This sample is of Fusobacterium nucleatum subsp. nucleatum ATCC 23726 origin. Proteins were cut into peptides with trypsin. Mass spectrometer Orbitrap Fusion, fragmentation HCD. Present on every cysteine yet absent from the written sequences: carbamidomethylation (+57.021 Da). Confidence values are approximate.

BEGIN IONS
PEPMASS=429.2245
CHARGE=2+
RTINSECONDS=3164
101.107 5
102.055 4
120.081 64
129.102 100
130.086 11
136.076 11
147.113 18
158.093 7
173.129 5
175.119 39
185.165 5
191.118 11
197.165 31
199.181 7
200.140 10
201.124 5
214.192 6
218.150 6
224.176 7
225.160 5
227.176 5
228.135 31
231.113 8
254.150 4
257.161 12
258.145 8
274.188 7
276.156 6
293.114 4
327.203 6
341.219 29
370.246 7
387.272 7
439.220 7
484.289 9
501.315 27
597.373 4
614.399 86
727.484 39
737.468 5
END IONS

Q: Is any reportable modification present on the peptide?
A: No reportable modification.

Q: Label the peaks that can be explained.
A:
  129.102 y1-H2O
  120.081 imm F
  147.113 y1
  191.118 a2
  130.086 y1-NH3
  136.076 imm Y
  258.145 y2-H2O
  439.220 y3
  276.156 y2
  101.107 imm K
  102.055 imm E

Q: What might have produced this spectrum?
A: FASIYEK (prob. 0.90)